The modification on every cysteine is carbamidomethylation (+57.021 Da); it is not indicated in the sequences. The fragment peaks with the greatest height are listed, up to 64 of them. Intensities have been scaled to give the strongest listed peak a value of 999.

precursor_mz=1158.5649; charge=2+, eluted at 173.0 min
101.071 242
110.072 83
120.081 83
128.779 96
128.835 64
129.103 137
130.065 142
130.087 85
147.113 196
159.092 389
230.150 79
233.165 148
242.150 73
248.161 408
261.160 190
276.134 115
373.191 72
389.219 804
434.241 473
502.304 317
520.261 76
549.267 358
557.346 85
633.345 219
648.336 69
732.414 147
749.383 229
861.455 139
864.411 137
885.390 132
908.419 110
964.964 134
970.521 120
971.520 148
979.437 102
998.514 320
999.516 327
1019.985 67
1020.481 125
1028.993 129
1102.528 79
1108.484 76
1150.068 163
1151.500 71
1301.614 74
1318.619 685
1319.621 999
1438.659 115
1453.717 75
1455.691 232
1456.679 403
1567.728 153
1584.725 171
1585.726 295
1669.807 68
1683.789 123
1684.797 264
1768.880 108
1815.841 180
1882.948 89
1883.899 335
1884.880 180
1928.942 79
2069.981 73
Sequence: LFQLMVEHPLEDDTVDWTK (0.99)
Formula: C105H158N24O33S
Theoretical neutral mass: 2315.1144 Da
Precursor error: +0.4 ppm
Backbone bonds with an ion: 16 of 18
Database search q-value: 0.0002
Protein: Lectin, mannose binding 2 (LMAN2, A0A8V0YDP4)
Peak assignments: 147.113 [y1 +K], 248.161 [y2 +T], 434.241 [y3 +W], 549.267 [y4 +D], 648.336 [y5 +V], 749.383 [y6 +T], 864.411 [y7 +D], 979.437 [y8 +D], 1108.484 [y9 +E], 1318.619 [y11 +PL], 1455.691 [y12 +H], 1584.725 [y13 +E], 1683.789 [y14 +V], 261.160 [b2 +LF], 389.219 [b3 +Q], 502.304 [b4 +L], 633.345 [b5 +M], 732.414 [b6 +V], 861.455 [b7 +E], 998.514 [b8 +H], 129.103 [y1-H2O], 130.087 [y1-NH3], 230.150 [y2-H2O], 1438.659 [y12-NH3], 1019.985 [y17-NH3^2+], 233.165 [a2], 970.521 [a8], 242.150 [internal QL], 276.134 [internal FQ], 373.191 [internal QLM], 520.261 [internal FQLM], 101.071 [Imm-Q], 110.072 [Imm-H], 120.081 [Imm-F], 159.092 [Imm-W], 999.516 [b8 isotope], 1020.481 [y17-NH3^2+ isotope], 1319.621 [y11 isotope], 1585.726 [y13 isotope]

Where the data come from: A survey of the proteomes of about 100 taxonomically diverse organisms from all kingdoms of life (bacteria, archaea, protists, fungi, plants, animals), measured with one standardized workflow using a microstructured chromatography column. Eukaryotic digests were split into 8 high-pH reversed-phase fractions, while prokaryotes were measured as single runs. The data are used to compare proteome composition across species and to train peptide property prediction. Experimental condition: organism: Gallus gallus; fraction: high-pH fraction 7. Protease: trypsin. Measured on Q Exactive (HCD).